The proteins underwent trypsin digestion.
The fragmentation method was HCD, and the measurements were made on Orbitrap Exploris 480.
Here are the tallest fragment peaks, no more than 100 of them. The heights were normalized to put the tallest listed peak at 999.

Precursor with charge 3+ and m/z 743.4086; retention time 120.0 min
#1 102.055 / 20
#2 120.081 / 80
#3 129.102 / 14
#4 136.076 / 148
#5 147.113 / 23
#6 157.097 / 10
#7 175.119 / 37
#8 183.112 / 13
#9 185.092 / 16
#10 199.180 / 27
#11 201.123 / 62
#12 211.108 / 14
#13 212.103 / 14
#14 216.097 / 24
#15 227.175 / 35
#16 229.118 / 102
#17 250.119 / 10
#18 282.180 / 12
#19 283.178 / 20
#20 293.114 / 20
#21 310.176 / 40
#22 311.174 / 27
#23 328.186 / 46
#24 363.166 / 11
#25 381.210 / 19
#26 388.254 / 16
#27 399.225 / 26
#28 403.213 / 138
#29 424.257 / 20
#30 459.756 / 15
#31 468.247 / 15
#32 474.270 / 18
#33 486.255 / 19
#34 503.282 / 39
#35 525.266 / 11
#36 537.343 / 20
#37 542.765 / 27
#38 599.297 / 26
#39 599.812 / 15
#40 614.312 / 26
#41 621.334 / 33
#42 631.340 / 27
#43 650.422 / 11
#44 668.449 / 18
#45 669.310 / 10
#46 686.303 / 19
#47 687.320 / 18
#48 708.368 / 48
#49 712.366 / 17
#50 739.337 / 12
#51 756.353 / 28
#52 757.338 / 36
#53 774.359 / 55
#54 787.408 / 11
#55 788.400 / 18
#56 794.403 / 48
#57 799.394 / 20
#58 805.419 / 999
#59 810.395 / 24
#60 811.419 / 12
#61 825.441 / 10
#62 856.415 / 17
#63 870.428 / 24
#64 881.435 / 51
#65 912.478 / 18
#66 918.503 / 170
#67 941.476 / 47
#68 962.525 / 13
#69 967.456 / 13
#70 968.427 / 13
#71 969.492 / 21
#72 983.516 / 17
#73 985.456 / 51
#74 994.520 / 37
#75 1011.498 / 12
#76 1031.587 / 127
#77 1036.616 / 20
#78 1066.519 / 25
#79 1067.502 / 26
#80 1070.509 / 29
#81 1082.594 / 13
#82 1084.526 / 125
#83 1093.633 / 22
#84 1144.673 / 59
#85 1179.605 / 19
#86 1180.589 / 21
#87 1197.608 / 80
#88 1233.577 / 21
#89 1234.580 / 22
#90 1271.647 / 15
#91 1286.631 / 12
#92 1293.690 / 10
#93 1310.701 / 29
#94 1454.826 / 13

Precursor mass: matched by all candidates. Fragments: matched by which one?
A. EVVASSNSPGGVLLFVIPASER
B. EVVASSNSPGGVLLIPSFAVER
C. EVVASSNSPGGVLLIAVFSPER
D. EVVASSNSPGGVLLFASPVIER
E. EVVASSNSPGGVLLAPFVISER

Option: B; peptide: EVVASSNSPGGVLLIPSFAVER.

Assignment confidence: highly likely
Assigned peaks: 805.42: y_7, 918.50: y_8, 403.21: y_7(2+), 1031.59: y_9, 1084.53: b_12, 229.12: b_2, 120.08: Imm-F, 1197.61: b_13, 201.12: a_2, 1144.67: y_10, 774.36: b_8, 985.46: b_11, 708.37: y_6, 328.19: b_3, 310.18: b_3-H2O, 175.12: y_1, 757.34: b_8-NH3, 227.18: int LL, 621.33: y_5, 1310.70: b_14, 756.35: b_8-H2O, 199.18: int LL-CO, 311.17: y_5(2+), 399.23: b_4, 1067.50: b_12-NH3, 1066.52: b_12-H2O, 1180.59: b_13-NH3, 102.06: a_1, 424.26: int PGGVL, 486.26: b_5, 1179.61: b_13-H2O, 381.21: b_4-H2O, 474.27: y_4, 788.40: y_7-NH3, 185.09: int SP, 468.25: b_5-H2O, 459.76: y_8(2+), 129.10: int GV-CO, 211.11: b_2-H2O, 212.10: int PGG, 968.43: b_11-NH3, 967.46: b_11-H2O, 1454.83: y_14, 787.41: y_7-H2O, 157.10: int GV
Likely interfering peptide: IGIADPDGAALYEFYQNGALK [z=3] - 147.11: y_1, 388.25: y_4, 810.40: b_9, 881.44: b_10, 994.52: b_11, 1286.63: b_13